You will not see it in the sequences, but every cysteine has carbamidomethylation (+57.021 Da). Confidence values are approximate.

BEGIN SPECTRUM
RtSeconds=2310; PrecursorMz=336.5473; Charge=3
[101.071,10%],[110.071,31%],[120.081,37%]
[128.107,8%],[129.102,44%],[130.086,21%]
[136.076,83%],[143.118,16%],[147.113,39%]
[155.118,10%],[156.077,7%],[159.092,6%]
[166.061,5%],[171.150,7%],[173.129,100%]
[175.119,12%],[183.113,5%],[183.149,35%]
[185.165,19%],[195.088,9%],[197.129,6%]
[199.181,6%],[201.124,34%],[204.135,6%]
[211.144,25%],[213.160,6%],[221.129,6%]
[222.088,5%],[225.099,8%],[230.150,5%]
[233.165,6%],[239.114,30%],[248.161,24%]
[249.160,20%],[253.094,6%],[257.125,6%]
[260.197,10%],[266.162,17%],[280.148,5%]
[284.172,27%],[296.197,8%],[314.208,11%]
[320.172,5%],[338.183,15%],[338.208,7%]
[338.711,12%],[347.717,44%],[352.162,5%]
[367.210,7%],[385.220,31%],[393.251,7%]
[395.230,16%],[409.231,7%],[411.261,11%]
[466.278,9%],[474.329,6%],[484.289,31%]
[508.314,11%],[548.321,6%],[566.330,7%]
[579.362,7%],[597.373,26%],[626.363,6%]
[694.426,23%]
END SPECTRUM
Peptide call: TVLPLVTHK
Posterior probability: 0.99
Precursor error: +2.5 ppm; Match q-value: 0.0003; Precursor neutral mass: 1006.620 Da; Order not shown by the fragments: T1-V2
Matched peaks: 110.071 -> imm. H; 129.102 -> y1-H2O; 130.086 -> y1-NH3; 147.113 -> y1; 173.129 -> a2; 183.113 -> b2-H2O; 183.149 -> internal-LP-CO; 185.165 -> internal-VL-CO; 201.124 -> b2; 211.144 -> internal-LP; 213.160 -> internal-VL; 239.114 -> internal-TH; 266.162 -> y2-H2O; 284.172 -> y2; 296.197 -> b3-H2O; 314.208 -> b3; 320.172 -> internal-VTH-H2O; 338.183 -> internal-VTH; 338.711 -> y6-H2O 2+; 347.717 -> y6 2+; 367.210 -> y3-H2O; 385.220 -> y3; 393.251 -> b4-H2O; 411.261 -> b4; 466.278 -> y4-H2O; 484.289 -> y4; 548.321 -> internal-PLVTH; 579.362 -> y5-H2O; 597.373 -> y5; 694.426 -> y6

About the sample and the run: The analysed material came from Cricetulus griseus. The sample: strain: CHO-K1GS (non-antibody producing); material: cell pellet; medium: CD FortiCHO with 4 mM L-glutamine; treatment: cycloheximide before harvest; dose: 100 µg/ml for 5 min; time: 96 h (exponential phase). The protein sample was treated with trypsin for digestion. Acquisition: HCD on Orbitrap Eclipse.